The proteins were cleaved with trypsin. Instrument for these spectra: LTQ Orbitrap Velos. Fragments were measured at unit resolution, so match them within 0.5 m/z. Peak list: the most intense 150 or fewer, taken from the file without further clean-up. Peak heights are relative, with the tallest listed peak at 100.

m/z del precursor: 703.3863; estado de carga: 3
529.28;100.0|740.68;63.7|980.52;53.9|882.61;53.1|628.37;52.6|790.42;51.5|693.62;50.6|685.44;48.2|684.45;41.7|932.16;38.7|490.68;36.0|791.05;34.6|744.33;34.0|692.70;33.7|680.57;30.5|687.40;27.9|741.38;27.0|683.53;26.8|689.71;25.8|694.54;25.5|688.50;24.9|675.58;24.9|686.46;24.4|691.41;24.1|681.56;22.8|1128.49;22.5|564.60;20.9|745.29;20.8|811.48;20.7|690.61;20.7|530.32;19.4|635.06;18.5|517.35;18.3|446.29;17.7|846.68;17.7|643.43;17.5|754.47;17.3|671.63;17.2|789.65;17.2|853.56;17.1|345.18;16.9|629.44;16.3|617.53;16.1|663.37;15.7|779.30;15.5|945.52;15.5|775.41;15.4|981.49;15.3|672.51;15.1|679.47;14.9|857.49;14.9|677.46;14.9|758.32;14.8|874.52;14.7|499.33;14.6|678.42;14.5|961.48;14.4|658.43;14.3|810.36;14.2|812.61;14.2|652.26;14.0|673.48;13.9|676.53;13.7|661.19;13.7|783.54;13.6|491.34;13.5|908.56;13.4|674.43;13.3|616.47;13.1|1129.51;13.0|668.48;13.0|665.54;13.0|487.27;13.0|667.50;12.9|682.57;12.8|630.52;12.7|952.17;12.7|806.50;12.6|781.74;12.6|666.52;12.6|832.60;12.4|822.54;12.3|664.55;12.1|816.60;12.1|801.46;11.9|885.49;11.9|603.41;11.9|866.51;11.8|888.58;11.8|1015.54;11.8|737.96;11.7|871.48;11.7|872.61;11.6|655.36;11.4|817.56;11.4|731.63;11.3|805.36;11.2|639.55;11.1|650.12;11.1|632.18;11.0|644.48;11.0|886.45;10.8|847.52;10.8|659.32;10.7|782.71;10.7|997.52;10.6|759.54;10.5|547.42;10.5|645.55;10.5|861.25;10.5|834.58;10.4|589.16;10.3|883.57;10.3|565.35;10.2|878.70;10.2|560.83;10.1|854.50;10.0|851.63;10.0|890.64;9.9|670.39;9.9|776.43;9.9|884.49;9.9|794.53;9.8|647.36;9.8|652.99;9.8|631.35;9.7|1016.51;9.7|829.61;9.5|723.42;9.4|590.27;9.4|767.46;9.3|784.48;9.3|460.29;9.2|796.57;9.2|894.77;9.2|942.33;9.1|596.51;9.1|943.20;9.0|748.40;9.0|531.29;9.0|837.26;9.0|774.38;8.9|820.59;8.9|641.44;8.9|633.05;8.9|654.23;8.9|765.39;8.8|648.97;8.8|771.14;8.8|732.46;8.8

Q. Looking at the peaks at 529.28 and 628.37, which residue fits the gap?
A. The spacing comes out at 99.09. That corresponds to valine (V), residue mass 99.07.

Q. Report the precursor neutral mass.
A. 2107.137 Da. Working: subtract the proton mass 1.00728 from the m/z, then multiply by 3.

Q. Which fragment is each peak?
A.
mz,ion
529.28,y4
628.37,y5 +V
980.52,y9
882.61,y18++
932.16,y19++ +V
345.18,b3 +NMV
487.27,b5 +AA
801.46,b9
1015.54,b11 +TL
740.68,b16++
790.42,b17++ +V
530.32,y4 M+1
629.44,y5 M+1
981.49,y9 M+1
1016.51,b11 M+1

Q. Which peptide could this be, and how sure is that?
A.
1) NMVAAGSGITLLPALAVPQER	0.98

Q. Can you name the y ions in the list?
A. y4, y5, y9, y18 and y19.